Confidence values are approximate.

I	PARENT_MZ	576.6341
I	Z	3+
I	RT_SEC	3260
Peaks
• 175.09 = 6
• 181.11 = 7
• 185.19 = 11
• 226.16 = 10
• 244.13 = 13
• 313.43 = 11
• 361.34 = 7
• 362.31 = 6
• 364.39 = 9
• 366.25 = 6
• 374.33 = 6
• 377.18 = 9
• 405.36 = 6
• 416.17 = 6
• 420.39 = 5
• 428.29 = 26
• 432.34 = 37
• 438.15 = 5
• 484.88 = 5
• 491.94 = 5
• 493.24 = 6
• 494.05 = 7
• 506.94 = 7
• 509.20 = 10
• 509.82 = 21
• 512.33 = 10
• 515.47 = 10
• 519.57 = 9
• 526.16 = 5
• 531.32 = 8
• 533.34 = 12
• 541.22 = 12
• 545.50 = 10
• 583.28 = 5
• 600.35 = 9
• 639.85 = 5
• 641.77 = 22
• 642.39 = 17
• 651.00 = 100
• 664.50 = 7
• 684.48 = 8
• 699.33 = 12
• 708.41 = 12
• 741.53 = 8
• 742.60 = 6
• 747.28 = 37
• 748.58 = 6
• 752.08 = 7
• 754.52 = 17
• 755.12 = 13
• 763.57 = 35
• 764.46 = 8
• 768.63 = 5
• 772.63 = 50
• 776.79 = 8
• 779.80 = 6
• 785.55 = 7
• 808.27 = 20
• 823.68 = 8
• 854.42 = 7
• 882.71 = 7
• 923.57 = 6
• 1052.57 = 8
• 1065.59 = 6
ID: IAQDPKGLGTWEAWR
Chance of being right: 99%
Elemental formula: C79H118N22O22
Monoisotopic mass: 1726.8791 Da
Precursor mass error: +0.8 ppm
Explained intensity: 49%
Backbone bonds with an ion: 9 of 14
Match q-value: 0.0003
Precursor neutral mass: 1726.880 Da
Order not shown by the fragments: P5-G7, L8-T10, W11-E12
Assignments: 175.09 y1, 185.19 b2, 361.34 y2, 374.33 y5++, 428.29 b4, 432.34 y3, 509.82 y8++, 515.47 y13+++, 639.85 b12-H2O++, 651.00 y11++, 684.48 b13++, 708.41 y12++, 747.28 y5, 763.57 y13-H2O++, 772.63 y13++, 808.27 y14++

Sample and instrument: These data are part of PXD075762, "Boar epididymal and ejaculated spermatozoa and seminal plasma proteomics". The sample is from Sus scrofa domesticus. Sample details: strain: Pietrain; material: epididymal spermatozoa; health: mature fertile; fraction: gel band 17; extract: SDS extraction, SDS-PAGE in-gel tryptic digest. The sample was digested using trypsin. Spectra were acquired by CID fragmentation; the instrument was LTQ Orbitrap Velos. MS2 resolution: low (0.5 m/z tolerance).